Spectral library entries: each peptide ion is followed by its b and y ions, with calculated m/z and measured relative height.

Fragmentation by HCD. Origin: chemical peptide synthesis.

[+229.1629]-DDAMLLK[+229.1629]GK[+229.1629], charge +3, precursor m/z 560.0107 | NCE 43
> 345.197; 380 <b1>
> 376.276; 390 <y1>
> 395.781; 140 <y3 2+>
> 433.297; 759 <y2>
> 452.323; 150 <y4 2+>
> 460.224; 999 <b2>
> 508.865; 160 <y5 2+>
> 531.261; 529 <b3>
> 574.385; 130 <y6 2+>
> 609.904; 300 <y7 2+>
> 623.367; 170 <b7 2+>
> 651.878; 50 <b8 2+>
> 662.302; 659 <b4>
> 667.418; 140 <y8 2+>
> 775.386; 500 <b5>
> 790.555; 130 <y3>
> 888.470; 230 <b6>
> 903.639; 90 <y4>
> 1016.723; 30 <y5>

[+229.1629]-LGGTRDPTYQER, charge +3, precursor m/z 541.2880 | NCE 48
> 175.119; 999 <y1>
> 304.162; 140 <y2>
> 343.254; 240 <b1>
> 357.727; 170 <b5 2+>
> 400.276; 270 <b2>
> 415.240; 440 <b6 2+>
> 432.220; 160 <y3>
> 457.297; 370 <b3>
> 463.766; 30 <b7 2+>
> 514.290; 140 <b8 2+>
> 558.345; 180 <b4>
> 595.283; 230 <y4>
> 595.822; 40 <b9 2+>
> 640.305; 30 <y11 2+>
> 659.851; 20 <b10 2+>
> 696.331; 210 <y5>
> 793.384; 799 <y6>
> 829.473; 20 <b6>
> 908.411; 50 <y7>

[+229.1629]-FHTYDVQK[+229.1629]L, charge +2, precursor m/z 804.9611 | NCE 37
> 377.239; 999 <b1>
> 489.360; 410 <y2>
> 514.298; 609 <b2>
> 615.345; 280 <b3>
> 616.845; 100 <y8 2+>
> 617.418; 380 <y3>
> 716.487; 689 <y4>
> 739.414; 250 <b8 2+>
> 778.409; 130 <b4>
> 831.514; 340 <y5>
> 893.435; 849 <b5>
> 992.504; 190 <b6>
> 994.577; 350 <y6>
> 1095.625; 519 <y7>
> 1120.562; 200 <b7>
> 1232.684; 340 <y8>

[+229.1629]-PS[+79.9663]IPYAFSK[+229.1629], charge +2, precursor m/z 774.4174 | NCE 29
> 327.223; 30 <b1>
> 376.276; 140 <y1>
> 463.308; 180 <y2>
> 494.221; 220 <b2>
> 607.305; 180 <b3>
> 610.376; 130 <y3>
> 681.413; 150 <y4>
> 844.477; 40 <y5>
> 867.422; 20 <b5>
> 938.459; 20 <b6>
> 941.529; 999 <y6>
> 1054.613; 230 <y7>
> 1085.527; 20 <b7>

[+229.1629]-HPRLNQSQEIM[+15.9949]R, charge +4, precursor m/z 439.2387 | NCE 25
> 175.119; 120 <y1>
> 184.118; 40 <b1 2+>
> 218.123; 40 <y3 2+>
> 283.175; 20 <b5 3+>
> 310.695; 30 <b3 2+>
> 322.154; 280 <y2>
> 325.861; 380 <b6 3+>
> 346.673; 20 <y5 2+>
> 354.872; 250 <b7 3+>
> 367.229; 90 <b1>
> 390.189; 20 <y6 2+>
> 397.558; 90 <b8 3+>
> 424.259; 280 <b5 2+>
> 435.238; 609 <y3>
> 440.572; 120 <b9 3+>
> 488.288; 999 <b6 2+>
> 531.804; 749 <b7 2+>
> 564.281; 769 <y4>
> 595.833; 460 <b8 2+>
> 660.354; 230 <b9 2+>
> 692.340; 220 <y5>
> 694.359; 30 <y11 2+>
> 779.372; 30 <y6>

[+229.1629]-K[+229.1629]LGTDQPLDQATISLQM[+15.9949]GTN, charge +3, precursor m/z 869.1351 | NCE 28
> 133.061; 187 <y1>
> 234.108; 114 <y2>
> 291.130; 62 <y3>
> 438.165; 291 <y4>
> 487.308; 281 <b5 2+>
> 551.337; 333 <b6 2+>
> 566.224; 281 <y5>
> 656.405; 250 <b8 2+>
> 679.308; 73 <y6>
> 713.919; 687 <b9 2+>
> 766.340; 187 <y7>
> 777.948; 510 <b10 2+>
> 813.467; 780 <b11 2+>
> 863.991; 999 <b12 2+>
> 920.533; 728 <b13 2+>
> 964.049; 500 <b14 2+>
> 973.608; 177 <b5>
> 1020.591; 94 <b15 2+>
> 1084.620; 427 <b16 2+>
> 1101.667; 156 <b6>
> 1158.138; 104 <b17 2+>

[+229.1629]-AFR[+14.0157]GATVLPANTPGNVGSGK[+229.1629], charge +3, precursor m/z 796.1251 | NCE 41
> 301.207; 60 <b1>
> 376.276; 140 <y1>
> 424.245; 180 <y7 2+>
> 433.297; 260 <y2>
> 448.276; 50 <b2>
> 472.772; 70 <y8 2+>
> 473.787; 360 <b7 2+>
> 520.329; 250 <y3>
> 530.329; 669 <b8 2+>
> 577.351; 999 <y4>
> 578.856; 170 <b9 2+>
> 614.374; 220 <b10 2+>
> 618.393; 30 <b3>
> 671.396; 200 <b11 2+>
> 675.414; 20 <b4>
> 676.419; 260 <y5>
> 721.919; 20 <b12 2+>
> 790.462; 120 <y6>
> 847.499; 270 <b6>
> 944.536; 420 <y8>
> 946.567; 200 <b7>
> 1045.584; 20 <y9>
> 1059.651; 340 <b8>
> 1227.741; 60 <b10>
> 1341.784; 90 <b11>
> 1442.832; 20 <b12>

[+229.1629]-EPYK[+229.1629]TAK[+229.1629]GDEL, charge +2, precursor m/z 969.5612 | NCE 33
> 359.213; 509 <b1>
> 456.266; 30 <b2>
> 619.329; 40 <b3>
> 660.400; 100 <y8 2+>
> 753.468; 230 <b7 2+>
> 781.979; 70 <b8 2+>
> 790.451; 999 <y5>
> 839.493; 879 <b9 2+>
> 861.488; 70 <y6>
> 904.014; 280 <b10 2+>
> 962.536; 90 <y7>
> 976.587; 80 <b4>
> 1077.635; 30 <b5>
> 1148.672; 40 <b6>
> 1319.793; 70 <y8>
> 1579.910; 190 <y10>

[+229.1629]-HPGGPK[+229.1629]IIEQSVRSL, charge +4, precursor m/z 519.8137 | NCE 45
> 110.071; 50 <Imm-H>
> 132.102; 10 <y1>
> 184.118; 40 <b1 2+>
> 219.134; 20 <y2>
> 232.645; 30 <b2 2+>
> 261.155; 150 <b3 2+>
> 289.666; 210 <b4 2+>
> 344.883; 380 <b6 3+>
> 367.229; 999 <b1>
> 375.235; 60 <y3>
> 382.578; 40 <b7 3+>
> 474.303; 60 <y4>
> 516.821; 160 <b6 2+>
> 521.303; 40 <b3>
> 561.336; 160 <y5>
> 573.363; 40 <b7 2+>
> 578.325; 190 <b4>
> 689.394; 160 <y6>
> 701.435; 20 <y10 2+>
> 749.961; 10 <y11 2+>
> 778.472; 10 <y12 2+>
> 806.983; 10 <y13 2+>
> 818.437; 230 <y7>
> 931.521; 90 <y8>
> 1044.605; 20 <y9>